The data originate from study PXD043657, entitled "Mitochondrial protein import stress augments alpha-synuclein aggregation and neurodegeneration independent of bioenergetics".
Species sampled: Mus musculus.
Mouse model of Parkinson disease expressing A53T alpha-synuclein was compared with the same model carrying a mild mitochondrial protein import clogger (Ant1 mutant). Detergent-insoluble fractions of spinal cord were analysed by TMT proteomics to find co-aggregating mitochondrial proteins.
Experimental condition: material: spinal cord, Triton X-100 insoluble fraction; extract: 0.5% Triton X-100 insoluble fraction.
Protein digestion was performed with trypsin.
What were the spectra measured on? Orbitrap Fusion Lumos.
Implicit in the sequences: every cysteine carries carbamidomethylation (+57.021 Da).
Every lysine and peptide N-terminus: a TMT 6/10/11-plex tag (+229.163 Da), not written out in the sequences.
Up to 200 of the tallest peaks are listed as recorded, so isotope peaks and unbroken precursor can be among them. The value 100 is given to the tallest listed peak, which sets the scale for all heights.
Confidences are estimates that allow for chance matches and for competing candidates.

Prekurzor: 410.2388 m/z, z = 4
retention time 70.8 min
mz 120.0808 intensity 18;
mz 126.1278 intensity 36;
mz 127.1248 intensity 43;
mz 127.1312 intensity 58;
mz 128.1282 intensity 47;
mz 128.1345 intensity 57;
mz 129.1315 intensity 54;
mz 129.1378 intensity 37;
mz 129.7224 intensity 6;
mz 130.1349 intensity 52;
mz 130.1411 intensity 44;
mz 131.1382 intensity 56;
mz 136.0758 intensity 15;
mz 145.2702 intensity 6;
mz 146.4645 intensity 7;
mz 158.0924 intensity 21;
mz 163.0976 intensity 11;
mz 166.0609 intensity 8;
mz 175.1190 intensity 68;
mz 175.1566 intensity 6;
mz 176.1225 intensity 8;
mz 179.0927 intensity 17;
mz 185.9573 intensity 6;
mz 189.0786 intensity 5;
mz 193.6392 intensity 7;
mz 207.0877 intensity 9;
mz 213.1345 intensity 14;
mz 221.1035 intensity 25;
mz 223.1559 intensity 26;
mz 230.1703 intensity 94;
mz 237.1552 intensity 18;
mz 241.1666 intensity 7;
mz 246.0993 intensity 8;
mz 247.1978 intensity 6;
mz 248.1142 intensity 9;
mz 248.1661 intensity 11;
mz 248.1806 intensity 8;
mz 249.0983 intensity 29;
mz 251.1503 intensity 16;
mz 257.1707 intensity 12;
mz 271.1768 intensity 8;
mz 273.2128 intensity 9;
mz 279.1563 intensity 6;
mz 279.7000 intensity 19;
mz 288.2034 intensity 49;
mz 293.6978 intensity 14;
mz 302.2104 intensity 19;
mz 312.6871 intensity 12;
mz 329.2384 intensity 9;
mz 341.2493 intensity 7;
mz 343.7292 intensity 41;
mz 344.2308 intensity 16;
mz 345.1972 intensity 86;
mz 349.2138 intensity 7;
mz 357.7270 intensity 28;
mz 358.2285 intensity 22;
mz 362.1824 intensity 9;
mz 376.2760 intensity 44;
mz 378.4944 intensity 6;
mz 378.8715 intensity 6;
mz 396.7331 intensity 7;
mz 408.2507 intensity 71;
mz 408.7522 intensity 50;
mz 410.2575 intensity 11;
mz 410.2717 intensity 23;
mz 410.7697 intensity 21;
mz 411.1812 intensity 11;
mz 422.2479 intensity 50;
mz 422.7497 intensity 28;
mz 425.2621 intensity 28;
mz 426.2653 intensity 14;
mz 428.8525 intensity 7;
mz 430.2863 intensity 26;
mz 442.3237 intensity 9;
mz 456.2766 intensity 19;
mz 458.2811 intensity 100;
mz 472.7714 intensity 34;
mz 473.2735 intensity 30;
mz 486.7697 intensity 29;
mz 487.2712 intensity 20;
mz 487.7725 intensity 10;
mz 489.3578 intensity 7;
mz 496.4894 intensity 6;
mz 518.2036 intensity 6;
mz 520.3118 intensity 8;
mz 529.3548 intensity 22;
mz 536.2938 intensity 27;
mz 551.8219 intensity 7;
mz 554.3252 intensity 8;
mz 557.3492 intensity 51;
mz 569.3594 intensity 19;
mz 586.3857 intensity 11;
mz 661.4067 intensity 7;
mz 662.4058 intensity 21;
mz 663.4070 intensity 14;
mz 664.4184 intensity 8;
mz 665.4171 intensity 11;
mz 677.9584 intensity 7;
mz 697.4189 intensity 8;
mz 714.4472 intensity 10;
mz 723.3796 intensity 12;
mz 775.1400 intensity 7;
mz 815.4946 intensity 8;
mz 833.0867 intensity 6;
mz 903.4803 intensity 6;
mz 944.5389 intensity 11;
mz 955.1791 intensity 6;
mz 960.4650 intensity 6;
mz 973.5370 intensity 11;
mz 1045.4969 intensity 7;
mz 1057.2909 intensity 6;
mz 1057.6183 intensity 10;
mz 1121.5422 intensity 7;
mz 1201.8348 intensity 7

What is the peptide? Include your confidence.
{"RSIQEELQHLR": 0.99}

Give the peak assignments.
tag reporter = 126.1278 | tag reporter = 127.1248 | tag reporter = 127.1312 | tag reporter = 128.1282 | tag reporter = 128.1345 | tag reporter = 129.1315 | tag reporter = 129.1378 | tag reporter = 130.1349 | tag reporter = 130.1411 | tag reporter = 131.1382 | y1-NH3 = 158.0924 | y1 = 175.1190 | y1 iso1 = 176.1225 | b1^2 = 193.6392 | y3^2 = 213.1345 | whole tag = 230.1703 | b2^2 = 237.1552 | y2-NH3 = 271.1768 | y2 = 288.2034 | b3^2 = 293.6978 | b4-NH3^2 = 349.2138 | b4^2 = 357.7270 | b4^2 iso1 = 358.2285 | b5^2 = 422.2479 | b5^2 iso1 = 422.7497 | y3 = 425.2621 | y3 iso1 = 426.2653 | b2-NH3 = 456.2766 | b6^2 = 486.7697 | b6^2 iso1 = 487.2712 | b6^2 iso2 = 487.7725 | y4-NH3 = 536.2938 | b3-NH3 = 569.3594 | b3 = 586.3857 | b4-NH3 = 697.4189 | b4 = 714.4472